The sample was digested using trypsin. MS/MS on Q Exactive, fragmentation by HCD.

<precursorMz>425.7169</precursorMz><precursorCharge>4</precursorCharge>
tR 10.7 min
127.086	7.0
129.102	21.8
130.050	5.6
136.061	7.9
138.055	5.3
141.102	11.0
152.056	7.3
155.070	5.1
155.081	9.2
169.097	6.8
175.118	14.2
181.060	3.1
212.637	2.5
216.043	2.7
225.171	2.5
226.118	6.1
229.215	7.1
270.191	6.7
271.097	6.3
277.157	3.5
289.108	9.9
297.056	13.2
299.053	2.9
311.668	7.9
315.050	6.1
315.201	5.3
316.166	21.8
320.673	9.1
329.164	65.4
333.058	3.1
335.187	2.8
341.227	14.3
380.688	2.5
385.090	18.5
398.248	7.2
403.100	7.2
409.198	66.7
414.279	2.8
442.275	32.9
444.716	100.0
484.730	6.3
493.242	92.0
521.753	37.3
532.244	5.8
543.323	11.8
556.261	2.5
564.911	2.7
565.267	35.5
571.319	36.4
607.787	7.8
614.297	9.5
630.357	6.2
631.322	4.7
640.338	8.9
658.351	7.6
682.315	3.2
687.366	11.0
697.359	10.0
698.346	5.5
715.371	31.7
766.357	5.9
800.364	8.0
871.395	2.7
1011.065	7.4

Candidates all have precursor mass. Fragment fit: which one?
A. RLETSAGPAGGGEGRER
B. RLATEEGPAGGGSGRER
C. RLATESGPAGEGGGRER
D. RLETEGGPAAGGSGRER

Candidate C. b and y ions matched: 10 for A, 6 for B, 16 for C and 2 for D.

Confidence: 99%
Peaks accounted for: 444.716 [y9++]; 493.242 [y10++]; 409.198 [y8++]; 329.164 [y10+++]; 521.753 [y11++]; 571.319 [b5]; 565.267 [y12++]; 442.275 [b4]; 715.371 [b7]; 316.166 [y6++]; 341.227 [b3]; 175.118 [y1]; 543.323 [a5]; 141.102 [PA-CO internal]; 697.359 [b7-H2O]; 614.297 [y6-NH3]; 155.081 [GP internal]; 320.673 [b6-H2O++]; 640.338 [b6-H2O]; 800.364 [y8-NH3]; 658.351 [b6]; 127.086 [b2-NH3++]; 169.097 [PA internal]; 270.191 [b2]; 484.730 [y10-NH3++]; 630.357 [a6]; 226.118 [GPA internal]; 698.346 [b7-NH3]; 631.322 [y6]; 277.157 [b5-H2O++]; 414.279 [a4]; 871.395 [y9-NH3]; 380.688 [y7++]; 556.261 [y12-H2O++]; 212.637 [b4-H2O++]